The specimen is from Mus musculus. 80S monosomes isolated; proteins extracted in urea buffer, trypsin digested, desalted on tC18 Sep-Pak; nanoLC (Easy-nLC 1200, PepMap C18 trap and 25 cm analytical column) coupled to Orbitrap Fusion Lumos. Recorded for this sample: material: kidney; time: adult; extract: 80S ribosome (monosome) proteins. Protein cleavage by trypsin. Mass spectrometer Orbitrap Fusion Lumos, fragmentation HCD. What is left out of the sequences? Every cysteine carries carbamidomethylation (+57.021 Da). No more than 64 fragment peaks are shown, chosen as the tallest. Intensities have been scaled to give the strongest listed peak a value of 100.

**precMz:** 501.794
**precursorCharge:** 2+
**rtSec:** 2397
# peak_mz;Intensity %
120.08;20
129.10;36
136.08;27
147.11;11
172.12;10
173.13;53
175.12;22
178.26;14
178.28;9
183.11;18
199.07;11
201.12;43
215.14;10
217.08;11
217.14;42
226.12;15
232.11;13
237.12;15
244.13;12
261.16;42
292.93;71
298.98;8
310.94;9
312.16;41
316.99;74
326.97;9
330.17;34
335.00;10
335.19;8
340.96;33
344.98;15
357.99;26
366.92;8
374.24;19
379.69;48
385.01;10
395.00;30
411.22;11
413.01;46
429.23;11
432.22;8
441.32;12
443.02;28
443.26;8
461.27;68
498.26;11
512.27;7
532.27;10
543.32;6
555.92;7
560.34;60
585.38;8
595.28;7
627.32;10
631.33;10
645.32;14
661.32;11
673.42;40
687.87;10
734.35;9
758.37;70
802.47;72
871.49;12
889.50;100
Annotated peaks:
| m/z | ion |
|---|---|
| 147.11 | y1 |
| 261.16 | y2 |
| 374.24 | y3 |
| 461.27 | y4 |
| 560.34 | y5 |
| 673.42 | y6 |
| 802.47 | y7 |
| 889.50 | y8 |
| 201.12 | b2 |
| 330.17 | b3 |
| 129.10 | y1-H2O |
| 244.13 | y2-NH3 |
| 443.26 | y4-H2O |
| 871.49 | y8-H2O |
| 183.11 | b2-H2O |
| 312.16 | b3-H2O |
| 173.13 | a2 |
| 199.07 | internal SE-H2O |
| 217.08 | internal SE |
| 429.23 | internal SELV |
Best hit: LSELVSINK
Certainty: very strong, 99%
Elemental formula: C44H79N11O15
Monoisotopic mass: 1001.5757 Da
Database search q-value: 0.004
Protein's organism: Mus musculus
Order taken from the database: none